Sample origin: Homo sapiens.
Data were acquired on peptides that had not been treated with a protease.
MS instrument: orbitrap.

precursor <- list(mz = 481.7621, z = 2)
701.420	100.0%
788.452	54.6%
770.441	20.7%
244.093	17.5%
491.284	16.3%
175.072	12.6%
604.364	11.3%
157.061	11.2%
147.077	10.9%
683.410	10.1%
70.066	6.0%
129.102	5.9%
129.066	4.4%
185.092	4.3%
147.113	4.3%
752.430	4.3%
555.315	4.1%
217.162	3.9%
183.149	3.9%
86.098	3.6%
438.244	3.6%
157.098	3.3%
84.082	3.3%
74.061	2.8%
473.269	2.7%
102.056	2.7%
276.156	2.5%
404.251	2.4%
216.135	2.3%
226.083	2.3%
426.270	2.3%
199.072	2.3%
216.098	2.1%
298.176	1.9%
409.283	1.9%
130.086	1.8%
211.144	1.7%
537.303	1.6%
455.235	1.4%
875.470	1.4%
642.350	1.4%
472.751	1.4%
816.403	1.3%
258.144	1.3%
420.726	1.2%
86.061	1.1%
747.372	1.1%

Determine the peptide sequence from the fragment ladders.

Neutral precursor mass: 961.510 Da, from m/z 481.7621 at charge 2+.

Beginning at water plus a proton (19.018), read the y ions from the C-terminus:
y1 147.113: +128.095 = K
y2 276.156: +129.043 = E
y3 404.251: +128.095 = K
y4 491.284: +87.033 = S
y5 604.364: +113.080 = L/I
y6 701.420: +97.056 = P
y7 788.452: +87.032 = S
Going from the last y ion to the whole peptide (MH+): 174.06 = possibly A + C, or S + S (order not shown)

b series, reading in from the N-terminus, initial value a proton (1.007):
b2 175.072: +174.065 = possibly A + C, or S + S (order not shown)
b? 816.403: +641.331 = a gap (residues unknown)
From the end of the b ladder to the whole peptide (MH+, less water): 128.10 = K

Result: (174.065 Da)SPLSKEK, incomplete where a mass is shown. Leu and Ile weigh the same, so both are written L.

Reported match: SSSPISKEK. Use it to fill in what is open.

174.065 Da is SS, whose residues add up to 174.064.
Calculated mass 961.508 Da; observed 961.510 Da.

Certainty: confident, 99%
Matched peaks: 70.066 (imm(P)); 84.082 (imm(K-NH3)); 86.098 (imm(L/I)); 102.056 (imm(E)); 129.102 (y1-H2O); 130.086 (y1-NH3); 147.077 (a2); 147.113 (y1); 157.061 (b2-H2O); 157.098 (internal-SP-CO); 175.072 (b2); 183.149 (internal-PI-CO); 185.092 (internal-SP); 211.144 (internal-PI); 216.135 (internal-SK); 244.093 (b3-H2O); 258.144 (y2-H2O); 276.156 (y2); 298.176 (internal-SPI); 404.251 (y3); 426.270 (internal-PISK); 438.244 (y8^2+); 472.751 (parent-H2O^2+); 473.269 (y4-H2O); 491.284 (y4); 555.315 (internal-PISKE); 604.364 (y5); 683.410 (y6-H2O); 701.420 (y6); 770.441 (y7-H2O); 788.452 (y7); 816.403 (b8)